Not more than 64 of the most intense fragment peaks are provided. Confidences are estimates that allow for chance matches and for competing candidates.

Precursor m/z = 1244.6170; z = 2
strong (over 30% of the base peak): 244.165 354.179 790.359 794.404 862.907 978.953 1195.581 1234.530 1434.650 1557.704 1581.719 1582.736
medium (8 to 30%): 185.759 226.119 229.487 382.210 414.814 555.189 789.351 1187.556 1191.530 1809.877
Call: VPQGALNNIFSIC[+57.0215]YTSGTTGYPK
How sure: fairly high
Could also be: none
Modified residues: carbamidomethylation on C13
Formula: C111H170N28O35S
Theoretical neutral mass: 2487.2104 Da
Error: +3.6 ppm
Explained intensity: 43%
Bond coverage: 6 of 22
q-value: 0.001
Measured neutral mass: 2487.219 Da
Order taken from the database: V1-G4, A5-N8, S11-I12, C13-Y21, P22-K23
What each peak is: y_14 isotope = 1582.74 | y_14 = 1581.72 | y_2 = 244.17 | y_11 = 1234.53 | y_13 = 1434.65 | b_8 = 794.40 | b_4 = 382.21

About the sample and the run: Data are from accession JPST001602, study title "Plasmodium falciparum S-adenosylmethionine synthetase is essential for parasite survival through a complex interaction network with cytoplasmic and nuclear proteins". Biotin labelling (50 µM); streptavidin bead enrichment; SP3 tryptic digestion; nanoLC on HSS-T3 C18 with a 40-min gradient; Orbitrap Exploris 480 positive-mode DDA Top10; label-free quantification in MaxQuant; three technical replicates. The sample: organism: Plasmodium falciparum; strain: NF54; extract: streptavidin pull-down of biotinylated proteins; method: nanoLC-MS/MS Orbitrap Exploris 480 DDA positive mode. The proteins underwent trypsin digestion. Fragmentation: HCD.